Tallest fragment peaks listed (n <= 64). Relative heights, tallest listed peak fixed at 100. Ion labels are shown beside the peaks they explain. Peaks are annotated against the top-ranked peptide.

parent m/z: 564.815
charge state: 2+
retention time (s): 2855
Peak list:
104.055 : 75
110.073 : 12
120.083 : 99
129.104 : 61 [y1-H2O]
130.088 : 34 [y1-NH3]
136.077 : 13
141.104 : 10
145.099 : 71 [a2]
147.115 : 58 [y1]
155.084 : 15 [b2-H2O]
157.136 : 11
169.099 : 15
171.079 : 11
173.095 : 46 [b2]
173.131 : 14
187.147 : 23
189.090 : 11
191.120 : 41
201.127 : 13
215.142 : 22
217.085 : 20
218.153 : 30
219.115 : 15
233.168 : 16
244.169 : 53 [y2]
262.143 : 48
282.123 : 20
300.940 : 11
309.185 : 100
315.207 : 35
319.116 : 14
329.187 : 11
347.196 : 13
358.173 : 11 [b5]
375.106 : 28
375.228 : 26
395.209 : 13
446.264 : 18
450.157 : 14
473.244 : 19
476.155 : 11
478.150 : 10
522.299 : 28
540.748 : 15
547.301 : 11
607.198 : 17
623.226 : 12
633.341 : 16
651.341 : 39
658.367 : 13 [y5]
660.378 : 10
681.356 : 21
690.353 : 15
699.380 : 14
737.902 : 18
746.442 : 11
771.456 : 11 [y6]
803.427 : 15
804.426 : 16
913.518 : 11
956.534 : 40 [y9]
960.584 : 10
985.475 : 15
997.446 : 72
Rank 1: TAGGAIWLDPK
Certainty: confident
PTMs: none
Formula: C52H81N13O15
Calculated monoisotopic mass: 1127.5975 Da
Explained intensity: 26%
Cleavages seen: 5 of 10
Observed mass: 1127.615 Da
Order not fixed by the main ion series: T1-A2, G3-A5, W7-D9

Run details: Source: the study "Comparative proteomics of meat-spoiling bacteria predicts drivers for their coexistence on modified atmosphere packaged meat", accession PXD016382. Sample details: material: bacterial cells; medium: meat simulation medium; time: exponential growth phase. The digestion used trypsin. Instrument and fragmentation method: Q Exactive HF-X, HCD.